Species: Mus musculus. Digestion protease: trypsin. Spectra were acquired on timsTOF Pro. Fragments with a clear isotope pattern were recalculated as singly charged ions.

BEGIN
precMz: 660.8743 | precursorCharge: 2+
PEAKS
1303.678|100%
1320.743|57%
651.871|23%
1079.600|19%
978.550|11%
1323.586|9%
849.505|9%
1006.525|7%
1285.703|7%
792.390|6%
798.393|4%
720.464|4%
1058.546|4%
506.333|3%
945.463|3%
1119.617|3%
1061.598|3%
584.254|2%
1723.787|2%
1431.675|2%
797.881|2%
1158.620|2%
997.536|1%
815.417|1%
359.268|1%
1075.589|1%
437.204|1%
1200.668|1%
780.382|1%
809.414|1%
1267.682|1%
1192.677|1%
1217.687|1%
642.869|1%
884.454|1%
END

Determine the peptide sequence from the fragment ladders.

The neutral mass calculated from the precursor m/z 660.8743 and charge 2+ is 1319.734 Da.

y series, reading in from the C-terminus, initial value water plus a proton (19.018):
y? 359.268: +340.250 = an unassigned stretch
y? 506.333: +147.065 = F
y? 720.464: +214.131 = a gap (could be L/I + T, in either order)
y? 849.505: +129.041 = E
y? 978.550: +129.045 = E
y? 1079.600: +101.050 = T
y? 1192.677: +113.077 = L/I
Step from the final y ion to the whole peptide (MH+): 128.06 = Q

Together the steps give QLTEE<214.131>F<340.250>, with each open stretch written as its mass. L = Leu or Ile.

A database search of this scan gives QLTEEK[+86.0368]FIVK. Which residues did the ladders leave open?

214.131: K[+86.0368], 214.132 by calculation
340.250: IVK, 340.247 by calculation
Whole peptide: calculated 1319.734 Da, measured 1319.734.

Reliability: 90%
Annotation: y3 = 359.268, y4 = 506.333, b5-NH3 = 584.254, precursor-H2O++ = 651.871, y5 = 720.464, b6-NH3 = 798.393, b6 = 815.417, y6 = 849.505, b7-NH3 = 945.463, y7 = 978.550, b8-NH3 = 1058.546, y8-H2O = 1061.598, y8 = 1079.600, y9 = 1192.677, precursor = 1320.743